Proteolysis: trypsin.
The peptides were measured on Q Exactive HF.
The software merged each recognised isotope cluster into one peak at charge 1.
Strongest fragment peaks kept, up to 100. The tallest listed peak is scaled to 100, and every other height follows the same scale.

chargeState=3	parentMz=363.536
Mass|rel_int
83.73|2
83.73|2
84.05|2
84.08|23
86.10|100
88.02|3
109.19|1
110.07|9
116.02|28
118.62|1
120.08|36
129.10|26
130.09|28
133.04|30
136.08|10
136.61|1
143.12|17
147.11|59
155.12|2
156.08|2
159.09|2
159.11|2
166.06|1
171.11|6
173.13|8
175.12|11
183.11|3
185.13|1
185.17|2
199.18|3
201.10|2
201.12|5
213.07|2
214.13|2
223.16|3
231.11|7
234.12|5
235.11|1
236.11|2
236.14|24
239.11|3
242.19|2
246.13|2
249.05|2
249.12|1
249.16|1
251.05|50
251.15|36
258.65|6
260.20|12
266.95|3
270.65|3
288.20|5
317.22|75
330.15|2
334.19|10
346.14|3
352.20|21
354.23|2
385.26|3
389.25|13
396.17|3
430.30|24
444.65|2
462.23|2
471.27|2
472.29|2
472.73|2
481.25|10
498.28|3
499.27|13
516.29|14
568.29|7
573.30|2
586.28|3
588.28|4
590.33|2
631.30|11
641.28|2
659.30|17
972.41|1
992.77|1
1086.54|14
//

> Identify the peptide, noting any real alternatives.
1. LHTFC[+57.0215]IGLK [0.99]

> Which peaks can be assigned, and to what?
- Imm-K-NH3, 84.08
- Imm-L/I, 86.10
- Imm-H, 110.07
- Imm-F, 120.08
- y1-H2O, 129.10
- y1-NH3, 130.09
- Imm-C(cam), 133.04
- internal IG-CO, 143.12
- y1, 147.11
- y3^2, 159.11
- internal IG, 171.11
- a2, 223.16
- internal TF-H2O, 231.11
- internal HT, 239.11
- y2-H2O, 242.19
- internal TF, 249.12
- b2, 251.15
- y2, 260.20
- y3, 317.22
- b5^2, 330.15
- b3-H2O, 334.19
- b3, 352.20
- y4, 430.30
- a4, 471.27
- b4-H2O, 481.25
- b4, 499.27
- y5-NH3, 573.30
- y5, 590.33
- a5, 631.30
- b5, 659.30

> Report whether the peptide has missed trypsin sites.
No missed cleavages.

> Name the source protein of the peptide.
Asparagine synthetase [glutamine-hydrolyzing] 3 (ASN3, Q9LFU1), residues 262 to 270 (not unique: other genes encoding it, 2).

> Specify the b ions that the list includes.
b2, b3, b4 and b5.

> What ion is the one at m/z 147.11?
m/z 147.11 represents y1, namely the last residue (K), charge 1+.